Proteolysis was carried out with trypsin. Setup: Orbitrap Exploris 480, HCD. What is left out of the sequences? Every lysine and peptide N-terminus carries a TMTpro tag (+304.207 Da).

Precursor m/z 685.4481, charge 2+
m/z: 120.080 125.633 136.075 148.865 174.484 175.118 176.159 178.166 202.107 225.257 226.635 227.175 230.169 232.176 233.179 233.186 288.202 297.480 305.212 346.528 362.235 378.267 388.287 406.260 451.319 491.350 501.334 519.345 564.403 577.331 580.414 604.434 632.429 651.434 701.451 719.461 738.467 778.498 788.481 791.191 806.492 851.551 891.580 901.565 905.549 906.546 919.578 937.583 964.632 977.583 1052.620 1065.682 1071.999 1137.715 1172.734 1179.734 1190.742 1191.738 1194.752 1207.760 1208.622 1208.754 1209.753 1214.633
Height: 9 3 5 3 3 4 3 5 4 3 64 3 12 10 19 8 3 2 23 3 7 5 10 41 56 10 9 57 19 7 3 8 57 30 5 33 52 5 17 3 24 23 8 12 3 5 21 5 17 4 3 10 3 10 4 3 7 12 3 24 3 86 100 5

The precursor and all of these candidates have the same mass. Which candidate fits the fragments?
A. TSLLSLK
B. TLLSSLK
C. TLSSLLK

The answer is B, TLLSSLK.

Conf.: 0.95
Peak assignments: b2 519.345 | b3 632.429 | y1 451.319 | y4 738.467 | b1 406.260 | b4 719.461 | y3 651.434 | b5 806.492 | y5 851.551 | intact tag 305.212 | b6 919.578 | y2 564.403 | y6 964.632 | b5-H2O 788.481 | b6-H2O 901.565 | a2 491.350 | b2-H2O 501.334 | a3 604.434 | a6 891.580 | a5 778.498 | b4-H2O 701.451 | a1 378.267 | int. LL 227.175